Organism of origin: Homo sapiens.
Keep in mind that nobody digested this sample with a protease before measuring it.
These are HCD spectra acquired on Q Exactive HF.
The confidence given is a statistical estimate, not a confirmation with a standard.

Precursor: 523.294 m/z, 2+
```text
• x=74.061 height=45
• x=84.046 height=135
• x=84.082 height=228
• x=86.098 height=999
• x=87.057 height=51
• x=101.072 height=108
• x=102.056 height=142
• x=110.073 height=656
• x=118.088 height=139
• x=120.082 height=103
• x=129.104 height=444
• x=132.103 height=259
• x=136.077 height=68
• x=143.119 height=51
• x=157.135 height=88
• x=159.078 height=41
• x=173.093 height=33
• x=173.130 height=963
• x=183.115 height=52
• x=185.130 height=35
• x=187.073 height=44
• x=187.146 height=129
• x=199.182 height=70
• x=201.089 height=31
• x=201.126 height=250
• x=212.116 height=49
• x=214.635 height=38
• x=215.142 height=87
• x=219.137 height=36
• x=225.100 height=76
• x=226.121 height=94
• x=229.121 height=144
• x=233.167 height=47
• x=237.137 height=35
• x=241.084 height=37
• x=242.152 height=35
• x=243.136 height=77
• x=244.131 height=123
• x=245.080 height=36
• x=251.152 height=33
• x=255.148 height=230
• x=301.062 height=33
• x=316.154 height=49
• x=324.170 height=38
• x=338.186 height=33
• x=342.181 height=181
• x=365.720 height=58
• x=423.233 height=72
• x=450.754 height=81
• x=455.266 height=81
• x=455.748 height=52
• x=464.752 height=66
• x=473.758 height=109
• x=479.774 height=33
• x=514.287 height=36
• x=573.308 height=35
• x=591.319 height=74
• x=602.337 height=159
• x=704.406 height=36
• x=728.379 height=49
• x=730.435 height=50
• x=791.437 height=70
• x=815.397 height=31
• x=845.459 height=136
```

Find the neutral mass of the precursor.
It comes to 1044.573 Da, via (m/z − 1.00728) × 2.

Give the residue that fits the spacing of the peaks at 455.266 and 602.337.
That is a gap of 147.071, so it matches phenylalanine (F) (residue mass 147.068).

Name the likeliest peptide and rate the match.
SLDKFLSHV (99%)

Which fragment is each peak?
84.082: imm(K-NH3)
86.098: imm(L/I)
110.073: imm(H)
118.088: y1
120.082: imm(F)
173.130: a2
183.115: b2-H2O
201.126: b2
225.100: internal SH
229.121: internal LD
237.137: y2-H2O
244.131: internal DK
255.148: y2
316.154: b3
324.170: y3-H2O
338.186: internal LSH
342.181: y3
365.720: y6++
423.233: y7++
455.266: y4
455.748: b8-H2O++
464.752: b8++
479.774: y8++
514.287: precursor-H2O++
573.308: b5-H2O
591.319: b5
602.337: y5
704.406: b6
730.435: y6
791.437: b7
845.459: y7

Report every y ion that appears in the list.
y1, y2, y3, y4, y5, y6, y7 and y8.

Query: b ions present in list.
b2, b3, b5, b6, b7 and b8.

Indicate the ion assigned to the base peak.
The signal at m/z 86.098 is annotated imm(L/I): the immonium ion of leucine or isoleucine.